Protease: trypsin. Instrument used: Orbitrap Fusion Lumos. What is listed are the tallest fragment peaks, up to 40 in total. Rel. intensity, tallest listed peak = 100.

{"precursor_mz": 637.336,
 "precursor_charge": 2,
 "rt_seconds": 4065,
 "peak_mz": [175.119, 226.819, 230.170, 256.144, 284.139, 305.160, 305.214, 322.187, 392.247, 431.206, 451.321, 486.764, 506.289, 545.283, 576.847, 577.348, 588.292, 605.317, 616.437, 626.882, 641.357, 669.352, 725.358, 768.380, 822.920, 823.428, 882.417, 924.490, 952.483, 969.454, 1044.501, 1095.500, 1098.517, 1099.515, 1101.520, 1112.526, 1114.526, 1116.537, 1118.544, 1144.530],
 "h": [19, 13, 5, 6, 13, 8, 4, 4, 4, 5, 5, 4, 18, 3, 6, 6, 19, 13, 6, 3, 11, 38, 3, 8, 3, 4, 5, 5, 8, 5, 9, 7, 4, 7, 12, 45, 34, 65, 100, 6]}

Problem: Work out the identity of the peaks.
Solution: 175.119 = y1 +R, 322.187 = y2 +F, 605.317 = y4 +PW, 768.380 = y5 +Y, 882.417 = y6 +N, 392.247 = b1 +(+304.21)-S, 506.289 = b2 +N, 669.352 = b3 +Y, 952.483 = b5 +PW, 305.160 = y2-NH3, 588.292 = y4-NH3, 641.357 = a3, 924.490 = a5, 431.206 = int PWF, 305.214 = intact tag

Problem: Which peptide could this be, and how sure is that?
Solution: (+304.21)-SNYPWFR, 0.99

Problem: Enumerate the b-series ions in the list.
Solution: b1, b2, b3 and b5.

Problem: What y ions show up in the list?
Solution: y1, y2, y4, y5 and y6.

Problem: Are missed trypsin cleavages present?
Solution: No site was missed.

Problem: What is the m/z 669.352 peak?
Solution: m/z 669.352 represents b3, namely the first 3 residues (SNY), charge 1+.